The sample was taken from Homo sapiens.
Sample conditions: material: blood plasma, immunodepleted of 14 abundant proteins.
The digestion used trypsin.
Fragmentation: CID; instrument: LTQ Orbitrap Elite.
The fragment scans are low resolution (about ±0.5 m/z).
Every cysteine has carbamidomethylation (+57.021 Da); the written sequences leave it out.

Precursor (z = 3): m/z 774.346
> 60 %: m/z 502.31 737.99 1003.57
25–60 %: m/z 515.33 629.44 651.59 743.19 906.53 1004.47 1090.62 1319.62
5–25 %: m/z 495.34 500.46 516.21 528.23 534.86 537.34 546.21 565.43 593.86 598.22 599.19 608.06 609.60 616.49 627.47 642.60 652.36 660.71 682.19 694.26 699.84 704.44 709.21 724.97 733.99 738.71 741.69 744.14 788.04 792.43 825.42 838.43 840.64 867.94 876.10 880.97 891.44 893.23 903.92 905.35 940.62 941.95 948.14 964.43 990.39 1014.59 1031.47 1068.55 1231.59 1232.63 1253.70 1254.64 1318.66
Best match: FNKNNEGTYYSPNYNPQS(fo)R
Match probability: 85%
Mods: formylation on S18
Calculated monoisotopic mass: 2320.0145 Da
Explained intensity: 39%
Cleavages seen: 9 of 18
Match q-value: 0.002
From protein: Ceruloplasmin (CP, P00450)
Location: 482-500
Precursor neutral mass: 2320.016 Da
Ion assignments:
y8++: 502.31
y4: 515.33
y4 iso1: 516.21
b9++: 534.86
b10++: 616.49
y10++: 627.47
y5: 629.44
y11++: 709.21
y13++: 788.04
y6: 792.43
b15++: 903.92
y7: 906.53
y8: 1003.57
y8 iso1: 1004.47
b9: 1068.55
y9: 1090.62
b10: 1231.59
b10 iso1: 1232.63
y10: 1253.70
b11: 1318.66